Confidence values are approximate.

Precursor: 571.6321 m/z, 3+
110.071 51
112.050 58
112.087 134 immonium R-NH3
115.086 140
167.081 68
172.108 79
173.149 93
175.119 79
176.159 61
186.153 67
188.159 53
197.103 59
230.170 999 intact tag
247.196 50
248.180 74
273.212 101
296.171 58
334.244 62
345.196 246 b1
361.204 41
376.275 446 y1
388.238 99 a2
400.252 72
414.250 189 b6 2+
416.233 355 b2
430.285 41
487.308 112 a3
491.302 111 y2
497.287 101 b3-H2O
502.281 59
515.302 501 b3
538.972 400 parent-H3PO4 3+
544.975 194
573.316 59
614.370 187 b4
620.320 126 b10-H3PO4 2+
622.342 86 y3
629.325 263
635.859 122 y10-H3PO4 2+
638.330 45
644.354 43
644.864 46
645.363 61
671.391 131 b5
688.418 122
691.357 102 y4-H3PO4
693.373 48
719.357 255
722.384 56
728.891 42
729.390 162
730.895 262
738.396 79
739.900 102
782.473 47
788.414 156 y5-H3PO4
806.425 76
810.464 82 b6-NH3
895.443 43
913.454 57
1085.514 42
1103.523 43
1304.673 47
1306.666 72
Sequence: (tmt)-DAVVGRPS(ph)MDK(tmt), near certain
Calculated monoisotopic mass: 1711.8734 Da | Mass error: +0.6 ppm | Matched intensity: 56% | Bond coverage: 9 of 10 | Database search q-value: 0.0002 | Protein: Atlastin-3 (ATL3, Q6DD88) | Residues: 528-538 | Measured neutral mass: 1711.874 Da | Stretches of unproven order: P7-S8

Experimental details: Species: Homo sapiens. Cell lysates digested, labelled with tandem mass tags, phosphopeptides enriched by immobilized metal affinity chromatography (stepwise elution fractions); LC-MS/MS on a Q Exactive with MS2-based TMT quantitation. Peptides were generated by digestion with trypsin. The measurements were made on Q Exactive.